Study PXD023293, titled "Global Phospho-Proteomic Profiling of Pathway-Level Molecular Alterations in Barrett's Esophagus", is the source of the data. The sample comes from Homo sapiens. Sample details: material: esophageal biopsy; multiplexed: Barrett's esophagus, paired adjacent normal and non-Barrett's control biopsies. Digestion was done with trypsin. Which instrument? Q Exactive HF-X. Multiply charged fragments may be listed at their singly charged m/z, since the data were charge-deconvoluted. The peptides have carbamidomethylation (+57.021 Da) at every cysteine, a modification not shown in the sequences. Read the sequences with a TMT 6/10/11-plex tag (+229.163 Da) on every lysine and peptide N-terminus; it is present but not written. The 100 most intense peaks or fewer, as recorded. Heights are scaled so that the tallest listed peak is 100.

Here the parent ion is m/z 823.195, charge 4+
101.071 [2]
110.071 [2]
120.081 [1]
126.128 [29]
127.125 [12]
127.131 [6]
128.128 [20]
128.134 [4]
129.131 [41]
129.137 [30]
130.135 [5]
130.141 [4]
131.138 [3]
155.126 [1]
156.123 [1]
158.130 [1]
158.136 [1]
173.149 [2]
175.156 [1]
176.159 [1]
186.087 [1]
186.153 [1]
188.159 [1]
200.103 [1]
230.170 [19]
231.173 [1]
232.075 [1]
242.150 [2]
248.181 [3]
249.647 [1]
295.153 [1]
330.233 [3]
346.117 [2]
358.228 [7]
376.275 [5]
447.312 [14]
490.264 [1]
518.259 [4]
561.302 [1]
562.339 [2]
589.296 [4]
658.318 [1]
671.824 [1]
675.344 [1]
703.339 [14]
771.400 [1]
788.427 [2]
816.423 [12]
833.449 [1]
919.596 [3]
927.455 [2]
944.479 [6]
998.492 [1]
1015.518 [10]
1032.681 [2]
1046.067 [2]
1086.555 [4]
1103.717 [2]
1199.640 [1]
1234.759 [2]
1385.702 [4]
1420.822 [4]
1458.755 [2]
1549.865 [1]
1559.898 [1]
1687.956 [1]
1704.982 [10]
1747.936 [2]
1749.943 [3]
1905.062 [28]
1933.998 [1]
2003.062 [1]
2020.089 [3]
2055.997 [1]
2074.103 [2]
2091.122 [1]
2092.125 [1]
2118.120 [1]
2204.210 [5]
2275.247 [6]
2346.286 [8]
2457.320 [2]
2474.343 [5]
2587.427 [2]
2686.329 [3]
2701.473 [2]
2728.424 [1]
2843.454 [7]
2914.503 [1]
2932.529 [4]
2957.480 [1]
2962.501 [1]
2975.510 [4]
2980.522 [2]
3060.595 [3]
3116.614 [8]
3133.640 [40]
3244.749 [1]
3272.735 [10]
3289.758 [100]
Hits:
- QCANLQAAIADAEQRGEMALKDAK [99%]
PTMs: only the fixed ones; Formula: C130[13C]12H240N37[15N]3O44S2; Calculated monoisotopic mass: 3288.7527 Da; Cleavages seen: 20 of 23; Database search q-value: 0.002; Stretches of unproven order: A12-E13, Q14-R15, G16-E17
Fragment assignments:
376.275	y1+
447.312	y2+
562.339	y3+
919.596	y4+
1032.681	y5+
1103.717	y6+
1234.759	y7+
1420.822	y9+
1704.982	y11+
1905.062	y13+
2020.089	y14+
2091.122	y15+
1046.067	y15++
2204.210	y16+
2275.247	y17+
2346.286	y18+
2474.343	y19+
2587.427	y20+
2701.473	y21+
2932.529	y23+
358.228	b1+
518.259	b2+
589.296	b3+
703.339	b4+
816.423	b5+
944.479	b6+
1015.518	b7+
1086.555	b8+
1199.640	b9+
1385.702	b11+
2055.997	b17+
2728.424	b21+
2843.454	b22+
2914.503	b23+
1559.898	y10-NH3+
1687.956	y11-NH3+
2003.062	y14-NH3+
2074.103	y15-NH3+
2457.320	y19-NH3+
927.455	b6-NH3+
998.492	b7-NH3+
330.233	a1+
490.264	a2+
561.302	a3+
675.344	a4+
788.427	a5+
3289.758	precursor+
186.087	int(AN)
200.103	int(QA)
232.075	int(CA)
242.150	int(LQ)
346.117	int(CAN)
101.071	imm(Q)
230.170	tag ion
126.128	reporter ion
127.125	reporter ion
127.131	reporter ion
128.128	reporter ion
128.134	reporter ion
129.131	reporter ion
129.137	reporter ion
130.135	reporter ion
130.141	reporter ion
131.138	reporter ion
231.173	tag ion M+1
2092.125	y15+ M+1